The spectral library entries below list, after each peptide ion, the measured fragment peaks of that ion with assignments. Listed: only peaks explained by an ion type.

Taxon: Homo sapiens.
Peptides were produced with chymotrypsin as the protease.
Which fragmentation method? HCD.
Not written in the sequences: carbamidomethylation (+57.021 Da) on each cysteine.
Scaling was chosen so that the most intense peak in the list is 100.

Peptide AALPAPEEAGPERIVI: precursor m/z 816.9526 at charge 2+
141.103 / 10 int(PA-CO)
143.082 / 7 b2+
169.098 / 21 int(PA)
199.108 / 3 int(PE-CO)
211.145 / 11 int(LP)
227.103 / 10 int(PE)
231.171 / 3 y2+
256.166 / 15 b3+
282.182 / 9 int(ALP)
325.224 / 2 a4+
353.219 / 8 b4+
356.146 / 8 int(PEE)
395.194 / 4 int(PAPE)
396.262 / 6 a5+
424.257 / 10 b5+
427.184 / 6 int(APEE)
500.357 / 4 y4+
524.237 / 5 int(PAPEE)
595.274 / 5 int(PAPEEA)
596.325 / 4 y11-H2O++
605.329 / 82 y11++
640.848 / 7 y12++
680.369 / 7 y13-H2O++
689.374 / 73 y13++
726.453 / 10 y6+
745.917 / 22 y14++
783.474 / 28 y7+
854.512 / 22 y8+
983.554 / 18 y9+
1112.597 / 8 y10+
1209.650 / 100 y11+
1280.687 / 16 y12+
1377.740 / 67 y13+
Chance of being right: 99%

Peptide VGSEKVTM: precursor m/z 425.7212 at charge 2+
102.055 / 35 Imm-E
104.053 / 13 Imm-M
129.103 / 100 a2+
150.059 / 37 y1+
157.098 / 36 b2+
251.107 / 18 y2+
473.273 / 11 a5+
478.271 / 15 y4+
483.258 / 42 b5-H2O+
501.268 / 85 b5+
582.326 / 10 b6-H2O+
600.337 / 8 b6+
694.345 / 14 y6+
733.356 / 16 y7-H2O+
751.367 / 41 y7+
Chance of being right: 99%